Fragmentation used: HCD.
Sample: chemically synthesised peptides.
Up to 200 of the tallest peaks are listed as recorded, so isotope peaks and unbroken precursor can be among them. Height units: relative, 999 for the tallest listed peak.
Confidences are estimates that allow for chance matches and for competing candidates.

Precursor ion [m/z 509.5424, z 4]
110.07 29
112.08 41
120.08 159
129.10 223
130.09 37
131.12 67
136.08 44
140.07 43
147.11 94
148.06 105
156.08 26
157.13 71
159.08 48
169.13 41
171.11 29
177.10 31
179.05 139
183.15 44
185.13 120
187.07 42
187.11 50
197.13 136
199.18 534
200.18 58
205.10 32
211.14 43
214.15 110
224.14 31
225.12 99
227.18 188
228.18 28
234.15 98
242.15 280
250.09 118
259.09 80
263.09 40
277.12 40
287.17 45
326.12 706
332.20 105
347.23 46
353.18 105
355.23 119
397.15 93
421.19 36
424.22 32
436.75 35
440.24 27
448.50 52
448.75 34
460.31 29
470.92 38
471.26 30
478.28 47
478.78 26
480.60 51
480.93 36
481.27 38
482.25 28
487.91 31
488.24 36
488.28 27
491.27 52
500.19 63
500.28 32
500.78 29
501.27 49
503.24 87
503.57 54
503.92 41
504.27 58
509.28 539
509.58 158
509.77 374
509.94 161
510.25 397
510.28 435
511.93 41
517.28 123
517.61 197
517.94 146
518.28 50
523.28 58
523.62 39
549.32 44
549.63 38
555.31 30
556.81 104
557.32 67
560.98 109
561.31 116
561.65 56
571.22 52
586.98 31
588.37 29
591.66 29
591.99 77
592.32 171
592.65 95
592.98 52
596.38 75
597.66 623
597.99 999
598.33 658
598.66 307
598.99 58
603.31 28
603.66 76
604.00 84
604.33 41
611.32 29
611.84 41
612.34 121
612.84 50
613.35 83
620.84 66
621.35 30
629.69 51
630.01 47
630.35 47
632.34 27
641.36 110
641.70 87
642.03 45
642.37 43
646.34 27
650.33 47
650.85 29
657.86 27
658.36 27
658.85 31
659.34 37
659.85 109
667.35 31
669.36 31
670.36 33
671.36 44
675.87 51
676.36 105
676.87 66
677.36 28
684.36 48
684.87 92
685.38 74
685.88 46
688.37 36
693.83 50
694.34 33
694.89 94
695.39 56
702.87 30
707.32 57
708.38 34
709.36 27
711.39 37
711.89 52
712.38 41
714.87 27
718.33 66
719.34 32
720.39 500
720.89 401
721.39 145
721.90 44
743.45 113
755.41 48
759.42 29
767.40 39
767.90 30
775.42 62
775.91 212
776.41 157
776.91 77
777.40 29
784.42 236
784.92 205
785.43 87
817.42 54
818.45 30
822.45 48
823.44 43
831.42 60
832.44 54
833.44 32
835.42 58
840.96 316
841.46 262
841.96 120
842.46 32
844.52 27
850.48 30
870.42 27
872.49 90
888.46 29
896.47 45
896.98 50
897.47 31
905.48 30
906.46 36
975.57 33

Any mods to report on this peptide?
No.

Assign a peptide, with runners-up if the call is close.
* ILQLQAQQHMQKQLLSK (confidence 99%)

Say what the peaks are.
y1	147.11
y2	234.15
y3	347.23
y4	460.31
y5	588.37
y7	844.52
y8	975.57
y8++	488.28
y9++	556.81
y10++	620.84
y11++	684.87
y12++	720.39
y12+++	480.60
y13++	784.42
y13+++	523.28
y14++	840.96
y14+++	560.98
y15+++	603.66
y16+++	641.36
y16++++	481.27
b2	227.18
b3	355.23
b5	596.38
y1-H2O	129.10
y1-NH3	130.09
y10-H2O++	611.84
y10-NH3++	612.34
y11-H2O++	675.87
y11-NH3++	676.36
y12-H2O++	711.39
y13-H2O++	775.42
y13-NH3++	775.91
y14-NH3++	832.44
a2	199.18
imm(H)	110.07
a2 isotope	200.18
b2 isotope	228.18
y12+++ isotope	480.93
y13+++ isotope	523.62
y9++ isotope	557.32
y14+++ isotope	561.31
y14+++ 2nd isotope	561.65
y10-NH3++ isotope	612.84
y10++ isotope	621.35
y16+++ isotope	641.70
y16+++ 2nd isotope	642.03
y16+++ 3rd isotope	642.37
y11-NH3++ isotope	676.87
y11++ isotope	685.38
y11++ 2nd isotope	685.88
y12-H2O++ isotope	711.89
y12++ isotope	720.89
y12++ 2nd isotope	721.39
y12++ 3rd isotope	721.90
y13-NH3++ isotope	776.41
y13-NH3++ 2nd isotope	776.91
y13++ isotope	784.92
y13++ 2nd isotope	785.43
y14++ isotope	841.46
y14++ 2nd isotope	841.96
y14++ 3rd isotope	842.46